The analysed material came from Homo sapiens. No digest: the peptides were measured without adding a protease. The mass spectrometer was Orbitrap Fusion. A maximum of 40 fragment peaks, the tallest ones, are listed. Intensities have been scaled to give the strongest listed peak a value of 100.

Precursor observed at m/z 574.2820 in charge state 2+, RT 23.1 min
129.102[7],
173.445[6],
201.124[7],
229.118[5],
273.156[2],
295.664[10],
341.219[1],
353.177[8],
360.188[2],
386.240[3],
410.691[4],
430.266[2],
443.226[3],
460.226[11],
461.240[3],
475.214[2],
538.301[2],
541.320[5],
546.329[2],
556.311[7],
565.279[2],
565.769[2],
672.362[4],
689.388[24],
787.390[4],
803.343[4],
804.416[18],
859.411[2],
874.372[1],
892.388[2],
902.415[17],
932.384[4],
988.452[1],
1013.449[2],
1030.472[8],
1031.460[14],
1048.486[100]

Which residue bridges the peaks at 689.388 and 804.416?
It works out to 115.028, which fits aspartate (D) (residue mass 115.027).

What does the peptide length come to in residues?
Length: 9 residues.

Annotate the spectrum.
  1048.49 y8
  689.39 y5
  804.42 y6
  902.42 y7-NH3
  1031.46 y8-NH3
  460.23 y7++
  1030.47 b8
  201.12 a2
  229.12 b2
  541.32 y4-NH3
  672.36 y5-NH3
  787.39 y6-NH3
  1013.45 b8-NH3
  565.28 p-H2O++
  565.77 p-NH3++
  874.37 b7

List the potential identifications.
1. VEDDMQRRV	99%

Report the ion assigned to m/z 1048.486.
For m/z 1048.486, the assignment is y8: the last 8 residues (EDDMQRRV), charge 1+.